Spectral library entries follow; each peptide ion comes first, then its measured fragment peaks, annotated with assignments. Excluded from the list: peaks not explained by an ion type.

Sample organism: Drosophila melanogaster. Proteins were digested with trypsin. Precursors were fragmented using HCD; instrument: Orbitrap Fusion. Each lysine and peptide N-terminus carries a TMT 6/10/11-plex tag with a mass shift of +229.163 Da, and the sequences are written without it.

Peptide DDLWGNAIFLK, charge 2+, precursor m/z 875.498
1374.718 [0.043] [b10]
1290.775 [0.059] [y9]
1261.640 [0.132] [b9]
1177.690 [0.140] [y8]
1114.569 [0.271] [b8]
1086.572 [0.060] [a8]
1001.486 [0.457] [b7]
991.612 [0.226] [y7]
973.491 [0.121] [a7]
934.591 [0.089] [y6]
930.450 [0.348] [b6]
902.455 [0.086] [a6]
866.983 [0.078] [p-NH3++]
820.547 [0.115] [y5]
816.407 [0.158] [b5]
759.385 [0.196] [b4]
749.510 [0.163] [y4]
731.391 [0.147] [a4]
636.427 [0.467] [y3]
573.307 [0.422] [b3]
545.312 [0.079] [a3]
489.359 [0.403] [y2]
460.223 [1.000] [b2]
429.187 [0.036] [internal-WGNA]
376.275 [0.663] [y1]
345.196 [0.203] [b1]
230.170 [0.822] [intact tag]
159.091 [0.053] [Imm-W]
120.081 [0.115] [Imm-F]
Match confidence: 99%